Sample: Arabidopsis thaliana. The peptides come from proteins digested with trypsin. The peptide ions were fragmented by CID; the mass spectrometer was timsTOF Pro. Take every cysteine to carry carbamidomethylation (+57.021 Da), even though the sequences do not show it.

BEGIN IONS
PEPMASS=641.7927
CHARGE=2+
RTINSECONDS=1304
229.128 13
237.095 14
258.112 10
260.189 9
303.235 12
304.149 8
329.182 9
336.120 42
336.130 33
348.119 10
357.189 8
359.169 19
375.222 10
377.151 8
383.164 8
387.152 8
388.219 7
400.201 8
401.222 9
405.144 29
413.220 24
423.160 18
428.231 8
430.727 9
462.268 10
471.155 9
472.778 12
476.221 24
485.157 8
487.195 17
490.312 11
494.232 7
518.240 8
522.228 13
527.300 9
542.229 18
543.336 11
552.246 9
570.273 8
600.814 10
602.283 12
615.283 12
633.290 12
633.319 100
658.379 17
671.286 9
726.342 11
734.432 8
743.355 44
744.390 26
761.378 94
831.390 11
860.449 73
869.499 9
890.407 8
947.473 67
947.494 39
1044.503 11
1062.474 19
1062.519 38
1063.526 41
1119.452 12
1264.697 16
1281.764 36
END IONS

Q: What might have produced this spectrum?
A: GYDSVQEEDLK
How sure: 99%
Alternative assignments: nothing close

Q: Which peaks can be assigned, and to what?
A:
375.222	y_3 +DLK
633.319	y_5 +EE
761.378	y_6 +Q
860.449	y_7 +V
430.727	y_7++
947.473	y_8 +S
1062.474	y_9 +D
336.120	b_3 +GYD
423.160	b_4 +S
522.228	b_5 +V
743.355	y_6-H2O
1044.503	y_9-H2O
405.144	b_4-H2O
1119.452	b_10-NH3
494.232	a_5
633.290	precursor-NH3++
258.112	QE internal
387.152	QEE internal

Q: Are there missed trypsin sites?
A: No, none.